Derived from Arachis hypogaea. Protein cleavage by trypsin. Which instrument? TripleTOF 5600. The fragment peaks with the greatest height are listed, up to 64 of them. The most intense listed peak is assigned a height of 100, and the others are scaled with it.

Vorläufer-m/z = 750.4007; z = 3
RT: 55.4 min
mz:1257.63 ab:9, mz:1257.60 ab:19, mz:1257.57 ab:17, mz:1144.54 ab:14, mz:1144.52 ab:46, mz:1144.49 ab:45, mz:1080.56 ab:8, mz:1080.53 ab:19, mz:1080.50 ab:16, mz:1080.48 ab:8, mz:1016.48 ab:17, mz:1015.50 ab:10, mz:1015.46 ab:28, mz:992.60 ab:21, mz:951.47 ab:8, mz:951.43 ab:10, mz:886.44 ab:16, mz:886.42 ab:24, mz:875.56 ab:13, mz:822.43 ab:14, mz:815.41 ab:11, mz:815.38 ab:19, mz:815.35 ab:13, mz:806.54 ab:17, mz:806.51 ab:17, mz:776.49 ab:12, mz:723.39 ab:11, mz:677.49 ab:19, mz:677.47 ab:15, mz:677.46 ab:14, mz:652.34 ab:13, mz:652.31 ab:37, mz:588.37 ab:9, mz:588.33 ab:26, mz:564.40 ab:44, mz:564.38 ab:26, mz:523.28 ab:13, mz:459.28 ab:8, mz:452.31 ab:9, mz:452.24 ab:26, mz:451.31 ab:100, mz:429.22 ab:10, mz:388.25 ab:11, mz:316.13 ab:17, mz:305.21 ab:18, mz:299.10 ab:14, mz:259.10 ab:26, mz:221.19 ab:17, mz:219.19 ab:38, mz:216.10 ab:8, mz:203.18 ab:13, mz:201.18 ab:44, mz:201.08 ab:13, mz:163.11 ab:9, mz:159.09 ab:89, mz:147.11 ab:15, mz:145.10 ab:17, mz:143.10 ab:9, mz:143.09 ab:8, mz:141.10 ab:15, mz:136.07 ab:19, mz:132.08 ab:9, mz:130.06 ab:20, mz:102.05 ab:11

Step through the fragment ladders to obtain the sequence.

Charge 3+ and m/z 750.4007 put the neutral mass of the precursor at 2248.180 Da.

y series, C-terminal end first, starting from the mass of water plus a proton (19.018):
y1 451.31: +432.29 = K(+304.21)
y2 564.40: +113.09 = L/I
y3 677.49: +113.09 = L/I
y4 806.54: +129.05 = E
y5 992.60: +186.06 = W
Taking the last y ion from MH+ leaves 1256.59 = a gap that this step does not resolve

The b series is read from the N-terminus and starts from a proton (1.007):
b1 452.24: +451.23 = M(+15.99) with the terminal +304.21
b2 523.28: +71.04 = A
b3 652.31: +129.03 = E
b4 815.38: +163.07 = Y
b5 886.42: +71.04 = A
b6 1015.46: +129.04 = E
b7 1144.52: +129.06 = E
b8 1257.60: +113.08 = L/I

So the match is [iTRAQ8plex]-M[Oxidation]AEYAEELWELLK[iTRAQ8plex], and its mass works out to 2248.191 Da. Note that the steps do not separate L from I.

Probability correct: 99%
Fragment ions: immonium E 102.05 | immonium Y 136.07 | immonium W 159.09 | whole tag 305.21 | y1 451.31 | b1 452.24 | b2-CH4SO 459.28 | b2 523.28 | y2 564.40 | b3 652.31 | y3 677.49 | y4 806.54 | b4 815.38 | b5 886.42 | y5 992.60 | b6 1015.46 | b7-CH4SO 1080.50 | b7 1144.52 | b8 1257.60